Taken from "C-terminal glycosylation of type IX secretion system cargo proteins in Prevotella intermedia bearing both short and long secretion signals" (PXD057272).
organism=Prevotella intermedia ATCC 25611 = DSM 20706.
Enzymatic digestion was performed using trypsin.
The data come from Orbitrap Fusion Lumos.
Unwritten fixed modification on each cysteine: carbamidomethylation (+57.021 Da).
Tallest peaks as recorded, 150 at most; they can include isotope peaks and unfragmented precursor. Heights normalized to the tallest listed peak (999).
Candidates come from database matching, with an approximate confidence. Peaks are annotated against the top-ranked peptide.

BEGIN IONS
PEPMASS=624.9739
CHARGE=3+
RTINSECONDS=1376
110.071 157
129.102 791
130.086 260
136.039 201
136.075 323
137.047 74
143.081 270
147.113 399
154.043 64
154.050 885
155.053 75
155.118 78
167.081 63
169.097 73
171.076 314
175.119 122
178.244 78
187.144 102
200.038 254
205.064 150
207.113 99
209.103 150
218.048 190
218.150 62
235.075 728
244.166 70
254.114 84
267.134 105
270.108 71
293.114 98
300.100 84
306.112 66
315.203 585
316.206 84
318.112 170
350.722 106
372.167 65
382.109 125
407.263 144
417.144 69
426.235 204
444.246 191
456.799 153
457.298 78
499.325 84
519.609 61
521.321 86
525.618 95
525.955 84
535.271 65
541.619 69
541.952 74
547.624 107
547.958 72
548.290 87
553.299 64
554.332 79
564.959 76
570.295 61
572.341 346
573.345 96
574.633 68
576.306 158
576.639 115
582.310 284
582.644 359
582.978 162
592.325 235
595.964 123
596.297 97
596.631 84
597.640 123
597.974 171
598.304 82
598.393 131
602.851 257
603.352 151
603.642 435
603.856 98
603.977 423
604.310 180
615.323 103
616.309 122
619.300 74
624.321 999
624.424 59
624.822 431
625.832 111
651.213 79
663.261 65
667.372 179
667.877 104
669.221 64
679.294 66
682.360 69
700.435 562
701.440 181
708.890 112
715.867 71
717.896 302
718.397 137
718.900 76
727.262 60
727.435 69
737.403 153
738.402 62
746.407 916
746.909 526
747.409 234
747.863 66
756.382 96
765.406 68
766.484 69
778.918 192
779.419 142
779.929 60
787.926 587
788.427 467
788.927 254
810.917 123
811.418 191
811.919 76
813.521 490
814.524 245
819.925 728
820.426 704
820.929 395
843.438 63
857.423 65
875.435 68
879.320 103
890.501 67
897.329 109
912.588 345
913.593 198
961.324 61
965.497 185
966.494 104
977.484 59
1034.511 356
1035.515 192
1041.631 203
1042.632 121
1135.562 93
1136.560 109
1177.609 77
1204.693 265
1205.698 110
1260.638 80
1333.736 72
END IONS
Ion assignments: 147.113 [y1 +K]; 218.150 [y2 +A]; 315.203 [y3 +P]; 444.246 [y4 +E]; 572.341 [y5 +K]; 700.435 [y6 +K]; 350.722 [y6^2+]; 813.521 [y7 +I]; 407.263 [y7^2+]; 912.588 [y8 +V]; 456.799 [y8^2+]; 1041.631 [y9 +E]; 521.321 [y9^2+]; 1204.693 [y10 +Y]; 602.851 [y10^2+]; 1333.736 [y11 +E]; 667.372 [y11^2+]; 717.896 [y12^2+ +T]; 746.407 [y13^2+ +G]; 819.925 [y14^2+ +M(ox)]; 595.964 [y15^3+ +M(ox)]; 235.075 [b2 +SM(ox)]; 382.109 [b3 +M(ox)]; 669.221 [b6 +GTE]; 961.324 [b8 +YE]; 129.102 [y1-18]; 130.086 [y1-17]; 426.235 [y4-18]; 554.332 [y5-18]; 708.890 [y12-18^2+]; 737.403 [y13-18^2+]; 787.926 [y14-64^2+]; 810.917 [y14-18^2+]; 811.418 [y14-17^2+]; 171.076 [b2-64]; 318.112 [b3-64]; 651.213 [b6-18]; 897.329 [b8-64]; 603.642 [parent-64^3+]; 619.300 [parent-17^3+]; 169.097 [int. PA]; 205.064 [int. M(ox)G]; 293.114 [int. EY]; 306.112 [int. M(ox)GT]; 499.325 [int. IKKE]; 136.075 [Imm-Y]; 316.206 [y3 13C]; 457.298 [y8^2+ 13C]; 573.345 [y5 13C]; 596.297 [y15^3+ 13C]; 596.631 [y15^3+ 13C2]; 603.352 [y10^2+ 13C]; 603.856 [y10^2+ 13C2]; 603.977 [parent-64^3+ 13C]; 604.310 [parent-64^3+ 13C2]; 667.877 [y11^2+ 13C]; 701.440 [y6 13C]; 718.397 [y12^2+ 13C]; 718.900 [y12^2+ 13C2]; 746.909 [y13^2+ 13C]; 747.409 [y13^2+ 13C2]; 788.427 [y14-64^2+ 13C]; 788.927 [y14-64^2+ 13C2]; 811.919 [y14-17^2+ 13C]; 814.524 [y7 13C]; 820.426 [y14^2+ 13C]; 820.929 [y14^2+ 13C2]; 913.593 [y8 13C]; 1042.632 [y9 13C]; 1205.698 [y10 13C]
Peptide candidates: {"SM(ox)M(ox)GTEYEVIKKEPAK": 0.99}
PTMs: oxidation on M2 and oxidation on M3 | Molecular formula: C80H133N19O28S2 | Precursor error: -0.5 ppm | Matched intensity: 61% | Bond coverage: 15 of 15 | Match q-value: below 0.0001 | Observed mass: 1871.900 Da | Residues whose order the peaks leave open: none